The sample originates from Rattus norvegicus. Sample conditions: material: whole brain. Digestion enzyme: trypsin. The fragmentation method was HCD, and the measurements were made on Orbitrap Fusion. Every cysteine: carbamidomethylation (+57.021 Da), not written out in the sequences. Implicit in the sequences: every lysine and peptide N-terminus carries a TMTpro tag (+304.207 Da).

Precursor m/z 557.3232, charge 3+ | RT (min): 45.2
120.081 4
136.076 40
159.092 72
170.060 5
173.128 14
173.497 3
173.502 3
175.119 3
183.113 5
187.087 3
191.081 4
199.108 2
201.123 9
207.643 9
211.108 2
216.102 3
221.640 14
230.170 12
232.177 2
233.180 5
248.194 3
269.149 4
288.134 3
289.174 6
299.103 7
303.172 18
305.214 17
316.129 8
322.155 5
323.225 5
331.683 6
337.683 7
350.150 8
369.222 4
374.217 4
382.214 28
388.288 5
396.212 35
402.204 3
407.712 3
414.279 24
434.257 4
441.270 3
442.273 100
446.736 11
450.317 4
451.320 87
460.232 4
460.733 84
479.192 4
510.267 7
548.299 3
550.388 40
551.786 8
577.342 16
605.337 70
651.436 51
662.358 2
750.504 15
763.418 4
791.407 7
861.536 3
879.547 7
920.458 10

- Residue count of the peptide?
  It contains 8 residues.

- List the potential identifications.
  HYWEVTVK - 0.99

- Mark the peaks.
  451.320,y1
550.388,y2
651.436,y3
750.504,y4
879.547,y5
442.273,b1
221.640,b1++
605.337,b2
303.172,b2++
396.212,b3++
920.458,b4
460.733,b4++
510.267,b5++
861.536,y5-H2O
551.786,b6-H2O++
414.279,a1
577.342,a2
763.418,a3
173.128,internal VT-CO
183.113,internal VT-H2O
201.123,internal VT
288.134,internal WE-CO
316.129,internal WE
322.155,internal YW-CO
350.150,internal YW
479.192,internal YWE
136.076,Y immonium
159.092,W immonium
305.214,whole tag

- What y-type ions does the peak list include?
  y1, y2, y3, y4 and y5.

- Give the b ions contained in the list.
  b1, b2, b3, b4 and b5.